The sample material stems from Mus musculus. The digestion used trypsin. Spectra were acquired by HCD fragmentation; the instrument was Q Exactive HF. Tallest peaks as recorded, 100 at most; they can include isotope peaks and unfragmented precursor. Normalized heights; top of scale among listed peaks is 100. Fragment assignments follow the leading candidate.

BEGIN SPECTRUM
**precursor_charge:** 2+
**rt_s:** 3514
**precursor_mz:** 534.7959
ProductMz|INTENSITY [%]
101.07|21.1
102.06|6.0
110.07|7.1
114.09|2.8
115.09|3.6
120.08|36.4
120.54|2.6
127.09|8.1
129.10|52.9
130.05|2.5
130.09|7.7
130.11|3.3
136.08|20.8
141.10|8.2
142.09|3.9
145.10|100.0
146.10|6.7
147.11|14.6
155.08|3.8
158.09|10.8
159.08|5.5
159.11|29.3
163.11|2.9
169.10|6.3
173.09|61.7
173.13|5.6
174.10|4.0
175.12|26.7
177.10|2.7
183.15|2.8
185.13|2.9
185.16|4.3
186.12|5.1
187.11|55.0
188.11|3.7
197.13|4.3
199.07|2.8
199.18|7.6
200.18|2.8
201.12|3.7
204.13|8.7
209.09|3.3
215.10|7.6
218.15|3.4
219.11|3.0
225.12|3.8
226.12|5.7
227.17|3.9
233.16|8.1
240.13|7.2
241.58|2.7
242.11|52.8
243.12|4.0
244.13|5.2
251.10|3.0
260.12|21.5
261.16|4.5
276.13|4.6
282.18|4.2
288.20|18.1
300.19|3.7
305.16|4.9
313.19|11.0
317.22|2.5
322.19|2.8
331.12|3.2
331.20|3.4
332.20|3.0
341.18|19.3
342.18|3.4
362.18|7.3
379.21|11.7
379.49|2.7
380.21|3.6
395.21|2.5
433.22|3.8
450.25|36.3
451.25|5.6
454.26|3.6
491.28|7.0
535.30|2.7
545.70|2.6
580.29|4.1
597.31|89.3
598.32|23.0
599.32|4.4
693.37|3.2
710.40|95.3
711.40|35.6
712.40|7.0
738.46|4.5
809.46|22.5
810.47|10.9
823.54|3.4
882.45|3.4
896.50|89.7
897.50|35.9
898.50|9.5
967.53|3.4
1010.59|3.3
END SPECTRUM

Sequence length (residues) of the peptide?
10 amino acid residues.

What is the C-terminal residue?
R = arginine.

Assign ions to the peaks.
[(175.12, "y_1 +R"), (322.19, "y_2 +F"), (379.21, "y_3 +G"), (450.25, "y_4 +A"), (597.31, "y_5 +F"), (710.40, "y_6 +L"), (809.46, "y_7 +V"), (896.50, "y_8 +S"), (967.53, "y_9 +A"), (173.09, "b_2 +TA"), (260.12, "b_3 +S"), (158.09, "y_1-NH3"), (305.16, "y_2-NH3"), (362.18, "y_3-NH3"), (433.22, "y_4-NH3"), (580.29, "y_5-NH3"), (693.37, "y_6-NH3"), (155.08, "b_2-H2O"), (242.11, "b_3-H2O"), (341.18, "b_4-H2O"), (454.26, "b_5-H2O"), (145.10, "a_2"), (159.08, "internal AS"), (159.11, "internal SV-CO"), (169.10, "internal SV-H2O"), (187.11, "internal SV"), (219.11, "internal FA"), (233.16, "internal LF-CO"), (261.16, "internal LF"), (276.13, "internal FAG"), (282.18, "internal SVL-H2O"), (300.19, "internal SVL"), (332.20, "internal LFA"), (120.08, "imm F"), (146.10, "a_2 M+1"), (174.10, "b_2 M+1"), (188.11, "internal SV M+1"), (243.12, "b_3-H2O M+1"), (342.18, "b_4-H2O M+1"), (380.21, "y_3 M+1"), (451.25, "y_4 M+1"), (598.32, "y_5 M+1"), (599.32, "y_5 M+2"), (711.40, "y_6 M+1"), (712.40, "y_6 M+2"), (810.47, "y_7 M+1"), (897.50, "y_8 M+1"), (898.50, "y_8 M+2")]

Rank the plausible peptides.
TASVLFAGFR
Match probability: 0.99
Could also be: -